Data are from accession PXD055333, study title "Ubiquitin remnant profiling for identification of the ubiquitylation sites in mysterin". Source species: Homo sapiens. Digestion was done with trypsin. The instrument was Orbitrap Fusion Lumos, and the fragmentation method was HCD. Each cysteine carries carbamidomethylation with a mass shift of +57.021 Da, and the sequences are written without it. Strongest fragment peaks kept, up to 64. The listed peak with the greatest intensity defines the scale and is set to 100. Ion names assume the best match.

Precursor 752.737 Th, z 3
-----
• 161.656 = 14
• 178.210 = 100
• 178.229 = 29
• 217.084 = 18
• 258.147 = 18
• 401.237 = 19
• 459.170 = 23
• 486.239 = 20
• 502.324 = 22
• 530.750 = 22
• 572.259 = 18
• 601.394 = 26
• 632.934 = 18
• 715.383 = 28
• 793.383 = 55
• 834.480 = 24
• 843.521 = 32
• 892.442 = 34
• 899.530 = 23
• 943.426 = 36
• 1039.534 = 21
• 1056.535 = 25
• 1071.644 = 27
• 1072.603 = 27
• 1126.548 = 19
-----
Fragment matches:
502.324: y4
601.394: y5 +V
843.521: y6 +K(gg)
1071.644: y8 +EV
899.530: y14++
459.170: b4
572.259: b5 +L
943.426: b8 +QKD
1056.535: b9 +L
258.147: y2-H2O
834.480: y13-NH3++
Rank 1: (ac)-ASEELQKDLEEVK(gg)VLLEK, probable
Molecular formula: C98H166N24O36; Theoretical neutral mass: 2255.1897 Da; Share of listed intensity explained: 39%; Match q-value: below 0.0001; From protein: Calcyclin-binding protein (CACYBP, Q9HB71); Location: 2-19; Species: Homo sapiens; Neutral mass: 2255.189 Da; Order not shown by the fragments: A1-E4, Q6-D8, E11-V12, L15-K18